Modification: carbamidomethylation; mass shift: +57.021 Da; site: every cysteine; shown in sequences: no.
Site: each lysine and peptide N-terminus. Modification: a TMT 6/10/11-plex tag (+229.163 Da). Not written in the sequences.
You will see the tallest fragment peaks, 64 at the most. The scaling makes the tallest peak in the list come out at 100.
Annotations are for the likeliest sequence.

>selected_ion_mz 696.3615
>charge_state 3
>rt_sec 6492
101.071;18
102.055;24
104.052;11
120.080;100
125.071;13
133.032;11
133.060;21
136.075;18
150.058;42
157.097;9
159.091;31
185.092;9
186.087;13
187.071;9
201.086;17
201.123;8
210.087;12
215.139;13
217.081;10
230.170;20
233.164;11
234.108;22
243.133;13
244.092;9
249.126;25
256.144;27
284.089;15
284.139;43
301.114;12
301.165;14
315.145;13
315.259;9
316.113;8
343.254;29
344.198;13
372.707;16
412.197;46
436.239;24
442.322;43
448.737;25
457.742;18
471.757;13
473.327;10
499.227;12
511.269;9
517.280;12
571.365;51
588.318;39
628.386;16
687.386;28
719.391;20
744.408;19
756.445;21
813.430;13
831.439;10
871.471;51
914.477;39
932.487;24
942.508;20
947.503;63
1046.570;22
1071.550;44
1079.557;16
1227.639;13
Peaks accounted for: y1 = 150.06, y2 = 249.13, b1 = 343.25, b2 = 442.32, b3 = 571.37, b4 = 628.39, b5 = 756.45, b6 = 871.47, b7 = 942.51, b8 = 1071.55, b10 = 1227.64, a1 = 315.26, int(GQD) = 301.11, int(DAE) = 316.11, int(PWQ) = 412.20, int(SPWQ) = 499.23, int(PWQV) = 511.27, imm Q = 101.07, imm E = 102.06, imm M = 104.05, imm W = 159.09, intact tag = 230.17
Top candidate: IVEGQDAEVGLSPWQVM (confident, 99%)
Mods: only the fixed ones; Formula: C90[13C]4H148N21[15N]O29S; Intensity explained: 39%; Taxon: Bos taurus

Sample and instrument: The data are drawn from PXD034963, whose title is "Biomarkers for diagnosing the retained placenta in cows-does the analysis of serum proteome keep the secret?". The sample analysed here came from Bos taurus. Experimental condition: material: serum; time: 12-24 h after calving; mixed groups: retained placenta and physiologic puerperium samples plus pooled internal standard. Protein digestion was performed with trypsin. Data were collected on Q Exactive.